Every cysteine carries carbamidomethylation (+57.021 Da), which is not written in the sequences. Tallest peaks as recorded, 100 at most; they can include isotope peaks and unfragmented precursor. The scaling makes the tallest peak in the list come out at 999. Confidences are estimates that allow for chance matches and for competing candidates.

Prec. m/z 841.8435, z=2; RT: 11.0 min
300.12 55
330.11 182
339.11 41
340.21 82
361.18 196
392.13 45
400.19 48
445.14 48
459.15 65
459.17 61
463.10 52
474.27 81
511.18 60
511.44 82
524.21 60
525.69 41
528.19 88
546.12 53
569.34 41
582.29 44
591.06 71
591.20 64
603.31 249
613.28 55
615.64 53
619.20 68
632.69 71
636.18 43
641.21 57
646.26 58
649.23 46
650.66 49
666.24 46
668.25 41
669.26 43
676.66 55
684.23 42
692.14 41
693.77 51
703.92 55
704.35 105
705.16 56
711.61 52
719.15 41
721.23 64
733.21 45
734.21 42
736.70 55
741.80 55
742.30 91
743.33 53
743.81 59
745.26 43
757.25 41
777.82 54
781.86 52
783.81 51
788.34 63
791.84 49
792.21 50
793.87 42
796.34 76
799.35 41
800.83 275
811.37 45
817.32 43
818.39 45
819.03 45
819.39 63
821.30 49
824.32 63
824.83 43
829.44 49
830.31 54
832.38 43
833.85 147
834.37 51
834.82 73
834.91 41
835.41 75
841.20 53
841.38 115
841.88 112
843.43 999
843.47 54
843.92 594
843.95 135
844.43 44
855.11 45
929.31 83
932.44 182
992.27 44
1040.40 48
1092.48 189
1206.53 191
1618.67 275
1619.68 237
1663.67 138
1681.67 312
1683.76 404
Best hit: EAM[+15.9949]ENCNNTEIEGR [99%]
Modifications: oxidation on M3; Elemental formula: C63H103N21O29S2; Precursor error: +3.1 ppm; Intensity explained: 19%; Bond coverage: 9 of 13; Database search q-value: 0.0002; Neutral mass: 1681.672 Da; Residues whose order the peaks leave open: E1-A2, M3-E4, E12-R14
Interpreted peaks: 361.18: y3, 474.27: y4, 603.31: y5, 704.35: y6, 818.39: y7, 932.44: y8, 1092.48: y9, 1206.53: y10, 741.80: y12++, 591.20: b5, 330.11: b3-H2O, 459.15: b4-H2O, 733.21: b6-H2O, 734.21: b6-NH3, 742.30: y12++ isotope

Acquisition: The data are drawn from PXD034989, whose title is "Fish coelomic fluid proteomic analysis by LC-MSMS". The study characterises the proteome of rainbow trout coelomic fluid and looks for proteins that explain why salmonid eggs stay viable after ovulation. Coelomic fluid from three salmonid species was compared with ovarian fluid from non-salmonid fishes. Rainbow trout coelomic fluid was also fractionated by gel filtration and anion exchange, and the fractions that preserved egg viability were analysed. Digestion: trypsin. The experiment used timsTOF Pro as its mass spectrometer.